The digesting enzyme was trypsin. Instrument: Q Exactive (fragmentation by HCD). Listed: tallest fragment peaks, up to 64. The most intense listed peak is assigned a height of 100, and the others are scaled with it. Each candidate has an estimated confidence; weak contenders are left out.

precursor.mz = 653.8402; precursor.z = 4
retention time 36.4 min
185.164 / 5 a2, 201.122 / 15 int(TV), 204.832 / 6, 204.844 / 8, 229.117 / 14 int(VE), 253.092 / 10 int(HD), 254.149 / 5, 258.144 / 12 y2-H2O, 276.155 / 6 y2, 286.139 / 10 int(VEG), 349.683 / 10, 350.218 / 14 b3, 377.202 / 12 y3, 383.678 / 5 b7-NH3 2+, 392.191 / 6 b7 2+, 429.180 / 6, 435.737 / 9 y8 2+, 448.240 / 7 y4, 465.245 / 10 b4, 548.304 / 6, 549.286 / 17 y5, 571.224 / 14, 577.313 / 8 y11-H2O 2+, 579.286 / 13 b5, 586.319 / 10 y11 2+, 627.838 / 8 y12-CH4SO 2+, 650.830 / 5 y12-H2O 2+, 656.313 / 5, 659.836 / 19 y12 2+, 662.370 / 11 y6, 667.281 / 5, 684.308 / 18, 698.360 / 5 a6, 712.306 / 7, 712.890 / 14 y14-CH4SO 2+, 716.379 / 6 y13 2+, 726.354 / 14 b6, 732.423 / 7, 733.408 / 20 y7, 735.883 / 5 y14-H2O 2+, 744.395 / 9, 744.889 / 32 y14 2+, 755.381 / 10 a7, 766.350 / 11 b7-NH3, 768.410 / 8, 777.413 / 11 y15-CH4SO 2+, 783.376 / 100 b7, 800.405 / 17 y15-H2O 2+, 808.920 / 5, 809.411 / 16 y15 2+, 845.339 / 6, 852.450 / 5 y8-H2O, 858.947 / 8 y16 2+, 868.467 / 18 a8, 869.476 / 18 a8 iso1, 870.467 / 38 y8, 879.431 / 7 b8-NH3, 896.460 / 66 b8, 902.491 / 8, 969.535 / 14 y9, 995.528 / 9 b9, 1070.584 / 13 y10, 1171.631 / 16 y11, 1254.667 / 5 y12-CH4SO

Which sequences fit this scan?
{"VIHDNFGIVEGLM[+15.9949]TTVHAITATQ[+0.9840]K": 0.99}

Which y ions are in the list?
y2, y3, y4, y5, y6, y7, y8, y9, y10, y11, y12, y13, y14, y15 and y16.

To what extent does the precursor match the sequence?
Using the theoretical m/z of 653.8402, one obtains an error of 0.0 ppm.

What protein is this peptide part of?
Glyceraldehyde-3-phosphate dehydrogenase (Gapdh, P16858), residues 161 to 184 (other genes whose proteins hold it: 2).

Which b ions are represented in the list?
b3, b4, b5, b6, b7, b8 and b9.